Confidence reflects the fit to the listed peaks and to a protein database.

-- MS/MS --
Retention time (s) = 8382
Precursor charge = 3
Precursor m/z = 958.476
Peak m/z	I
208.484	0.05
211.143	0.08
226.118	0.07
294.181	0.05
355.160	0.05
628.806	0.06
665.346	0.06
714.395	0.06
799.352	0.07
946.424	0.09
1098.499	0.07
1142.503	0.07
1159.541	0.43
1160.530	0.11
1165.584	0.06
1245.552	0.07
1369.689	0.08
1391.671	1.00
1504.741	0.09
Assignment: DSENKGPAFVNPLIPENKEEEELFK
Confidence: good
Theoretical neutral mass: 2872.4131 Da
Intensity explained: 85%
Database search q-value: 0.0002
Protein: Acyl-coenzyme A thioesterase 9, mitochondrial (Acot9, Q9R0X4)
Protein's organism: Mus musculus
Measured neutral mass: 2872.406 Da
Matched peaks: {"internal PL": 211.143, "internal GPA": 226.118, "y(2)": 294.181, "b(12)++": 628.806, "y(5)": 665.346, "b(8)": 799.352, "b(9)": 946.424, "b(11)-NH3": 1142.503, "b(11)": 1159.541, "y(9)": 1165.584, "b(13)": 1369.689, "y(11)": 1391.671, "y(12)": 1504.741}

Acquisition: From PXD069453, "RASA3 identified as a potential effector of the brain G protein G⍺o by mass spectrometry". Taxonomy: Mus musculus. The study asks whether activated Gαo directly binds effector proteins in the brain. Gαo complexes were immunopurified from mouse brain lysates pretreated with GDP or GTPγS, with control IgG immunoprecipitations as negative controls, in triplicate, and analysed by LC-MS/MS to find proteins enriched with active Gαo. Recorded for this sample: material: whole brain lysate immunoprecipitate; treatment: anti-Gαo IP, GTPγS; dose: 100 µM nucleotide; extract: gel plug in-gel tryptic digest. The enzyme used for digestion was trypsin. Measured on Q Exactive Plus.